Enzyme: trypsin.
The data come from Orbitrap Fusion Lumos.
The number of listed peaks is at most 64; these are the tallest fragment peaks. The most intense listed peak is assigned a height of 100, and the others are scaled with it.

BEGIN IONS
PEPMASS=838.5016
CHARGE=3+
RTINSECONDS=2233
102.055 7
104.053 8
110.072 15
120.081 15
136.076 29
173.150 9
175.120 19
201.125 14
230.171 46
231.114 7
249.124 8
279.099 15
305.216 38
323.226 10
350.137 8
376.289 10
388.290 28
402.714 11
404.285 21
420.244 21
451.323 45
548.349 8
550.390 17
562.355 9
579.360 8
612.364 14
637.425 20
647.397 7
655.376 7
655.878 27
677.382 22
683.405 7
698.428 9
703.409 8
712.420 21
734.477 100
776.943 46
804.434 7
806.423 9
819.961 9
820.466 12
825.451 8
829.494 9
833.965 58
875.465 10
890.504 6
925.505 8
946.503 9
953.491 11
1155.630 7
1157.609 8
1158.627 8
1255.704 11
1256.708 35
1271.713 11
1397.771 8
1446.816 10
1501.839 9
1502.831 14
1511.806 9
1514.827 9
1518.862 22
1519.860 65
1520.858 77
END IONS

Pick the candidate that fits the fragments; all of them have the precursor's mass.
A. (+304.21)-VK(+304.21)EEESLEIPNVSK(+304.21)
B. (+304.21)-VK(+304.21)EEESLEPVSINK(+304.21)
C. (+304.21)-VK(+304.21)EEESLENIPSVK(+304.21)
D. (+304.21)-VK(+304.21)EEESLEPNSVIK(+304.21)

It's C: (+304.21)-VK(+304.21)EEESLENIPSVK(+304.21). b and y ions matched: 7 for A, 7 for B, 11 for C and 7 for D.

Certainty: 0.90
Peak assignments:
imm(E) 102.055
cleaved tag 305.216
a1 376.289
b1 404.285
y1 451.323
y2 550.390
b5++ 612.364
y3 637.425
b6++ 655.878
b7-H2O++ 703.409
b7++ 712.420
y4 734.477
b8++ 776.943
b9-NH3++ 825.451
b9++ 833.965
b10++ 890.504